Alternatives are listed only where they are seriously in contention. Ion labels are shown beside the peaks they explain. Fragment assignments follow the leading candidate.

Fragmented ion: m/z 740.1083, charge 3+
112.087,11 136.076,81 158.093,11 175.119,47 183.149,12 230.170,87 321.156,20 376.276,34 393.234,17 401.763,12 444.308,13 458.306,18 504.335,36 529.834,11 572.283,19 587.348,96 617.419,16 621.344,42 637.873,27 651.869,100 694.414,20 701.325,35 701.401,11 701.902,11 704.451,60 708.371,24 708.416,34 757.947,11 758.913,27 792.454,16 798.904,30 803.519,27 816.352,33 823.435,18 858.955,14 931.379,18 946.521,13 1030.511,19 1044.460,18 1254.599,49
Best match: unknown
Precursor neutral mass: 2217.303 Da

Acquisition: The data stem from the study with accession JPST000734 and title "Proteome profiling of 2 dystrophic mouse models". Derived from Mus musculus. Experimental condition: strain: C57BL/6 background; material: tibialis anterior muscle; health: mixed: healthy and Duchenne muscular dystrophy models; time: 16 weeks of age; multiplexed genotypes: wild type, mdx, mdx52 (3 mice each). Proteins were digested with trypsin. Which instrument and fragmentation? Q Exactive and HCD.